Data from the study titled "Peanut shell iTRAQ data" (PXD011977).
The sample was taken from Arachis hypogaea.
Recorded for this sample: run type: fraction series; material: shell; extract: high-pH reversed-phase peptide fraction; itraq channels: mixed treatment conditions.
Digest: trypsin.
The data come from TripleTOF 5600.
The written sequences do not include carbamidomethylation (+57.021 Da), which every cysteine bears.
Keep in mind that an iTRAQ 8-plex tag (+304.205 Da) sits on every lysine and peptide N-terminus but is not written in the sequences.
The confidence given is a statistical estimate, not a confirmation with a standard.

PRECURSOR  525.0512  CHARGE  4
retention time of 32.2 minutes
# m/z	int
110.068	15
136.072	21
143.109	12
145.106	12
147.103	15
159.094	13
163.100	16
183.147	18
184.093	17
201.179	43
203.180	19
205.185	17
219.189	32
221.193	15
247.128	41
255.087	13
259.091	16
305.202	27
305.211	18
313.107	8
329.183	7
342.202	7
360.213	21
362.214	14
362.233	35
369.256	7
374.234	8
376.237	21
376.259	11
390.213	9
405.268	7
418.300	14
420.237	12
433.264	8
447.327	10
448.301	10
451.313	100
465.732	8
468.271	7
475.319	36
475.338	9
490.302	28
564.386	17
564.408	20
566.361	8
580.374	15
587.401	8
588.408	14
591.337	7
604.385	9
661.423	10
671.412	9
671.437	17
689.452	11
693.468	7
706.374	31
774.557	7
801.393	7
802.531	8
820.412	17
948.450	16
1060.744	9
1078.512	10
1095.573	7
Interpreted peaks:
451.313	y(1)+
564.408	y(2)+
490.302	b(2)+
591.337	b(3)+
706.374	b(4)+
820.412	b(5)+
948.450	b(6)+
566.361	y(7)-H2O++
1078.512	b(7)-NH3+
305.211	cleaved tag
Possible sequences:
- ANTDNQFIDPLLK - 99%
Elemental formula: C80[13C]14H153N23[15N]2O28 | Calculated mass: 2096.1727 Da | Precursor error: +1.4 ppm | Bond coverage: 7 of 12 | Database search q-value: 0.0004 | Source protein: acetyl-CoA carboxytransferase (accA1, E6Y6R8) | Protein's organism: Arachis hypogaea | Residues whose order the peaks leave open: A1-N2, F7-L11